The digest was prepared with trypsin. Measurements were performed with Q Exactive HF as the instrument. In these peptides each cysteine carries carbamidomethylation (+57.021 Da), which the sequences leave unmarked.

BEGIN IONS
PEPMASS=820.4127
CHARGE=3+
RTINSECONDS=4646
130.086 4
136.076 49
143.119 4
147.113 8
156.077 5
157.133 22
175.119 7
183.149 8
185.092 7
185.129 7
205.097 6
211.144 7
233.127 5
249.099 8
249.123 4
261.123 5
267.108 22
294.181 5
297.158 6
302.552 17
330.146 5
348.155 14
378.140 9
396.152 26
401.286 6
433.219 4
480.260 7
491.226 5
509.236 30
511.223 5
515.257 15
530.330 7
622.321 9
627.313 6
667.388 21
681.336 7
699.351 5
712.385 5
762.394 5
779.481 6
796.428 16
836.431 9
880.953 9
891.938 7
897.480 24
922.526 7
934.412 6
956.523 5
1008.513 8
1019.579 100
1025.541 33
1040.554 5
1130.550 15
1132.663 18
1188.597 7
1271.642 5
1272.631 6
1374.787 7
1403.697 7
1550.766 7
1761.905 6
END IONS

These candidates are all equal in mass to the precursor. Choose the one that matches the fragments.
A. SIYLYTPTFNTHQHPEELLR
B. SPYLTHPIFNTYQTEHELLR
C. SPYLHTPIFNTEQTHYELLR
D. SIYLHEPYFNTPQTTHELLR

B - SPYLTHPIFNTYQTEHELLR. The counts of b and y ions that match are 3 for A, 15 for B, 11 for C and 4 for D.

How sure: 0.90
Peak labels: 175.119 (y1), 401.286 (y3), 530.330 (y4), 667.388 (y5), 796.428 (y6), 897.480 (y7), 1025.541 (y8), 1188.597 (y9), 1403.697 (y11), 1550.766 (y12), 880.953 (y14²⁺), 185.092 (b2), 348.155 (b3), 699.351 (b6), 1271.642 (b11), 1008.513 (y8-NH3), 1272.631 (y10-NH3), 330.146 (b3-H2O), 681.336 (b6-H2O), 627.313 (b11-H2O²⁺), 378.140 (int(EHE-H2O)), 396.152 (int(EHE)), 509.236 (int(EHEL)), 136.076 (Imm-Y)